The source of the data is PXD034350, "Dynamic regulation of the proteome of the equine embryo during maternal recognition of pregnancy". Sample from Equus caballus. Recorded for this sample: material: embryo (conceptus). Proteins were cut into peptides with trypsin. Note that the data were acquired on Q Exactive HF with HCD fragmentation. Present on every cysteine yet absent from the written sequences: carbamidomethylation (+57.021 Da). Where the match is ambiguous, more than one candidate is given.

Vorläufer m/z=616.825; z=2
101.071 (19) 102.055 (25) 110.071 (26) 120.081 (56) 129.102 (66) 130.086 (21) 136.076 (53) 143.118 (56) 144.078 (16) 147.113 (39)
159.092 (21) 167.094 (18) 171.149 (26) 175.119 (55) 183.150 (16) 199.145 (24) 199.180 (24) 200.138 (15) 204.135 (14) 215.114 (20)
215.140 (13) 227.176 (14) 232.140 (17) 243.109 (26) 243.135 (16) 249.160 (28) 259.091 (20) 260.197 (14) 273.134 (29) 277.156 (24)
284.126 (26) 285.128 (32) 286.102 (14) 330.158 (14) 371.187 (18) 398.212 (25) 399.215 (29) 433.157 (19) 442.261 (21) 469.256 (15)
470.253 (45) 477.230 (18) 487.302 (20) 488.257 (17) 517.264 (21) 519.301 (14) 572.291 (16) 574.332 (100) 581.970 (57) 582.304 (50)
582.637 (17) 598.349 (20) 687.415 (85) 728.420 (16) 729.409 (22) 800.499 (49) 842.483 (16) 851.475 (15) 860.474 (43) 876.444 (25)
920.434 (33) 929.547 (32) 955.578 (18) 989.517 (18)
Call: SSEELLSALQR (prob. 0.99)
Mods: none
Elemental formula: C51H89N15O20
Cleavages seen: 6 of 10
Measured neutral mass: 1231.635 Da
Order taken from the database: S1-E3, A8-Q10
Fragment ions: y5 at 574.332 | y6 at 687.415 | y1 at 175.119 | y7 at 800.499 | y8 at 929.547 | E immonium at 102.055 | y4 at 487.302 | Q immonium at 101.071 | b4 at 433.157 | b3-H2O at 286.102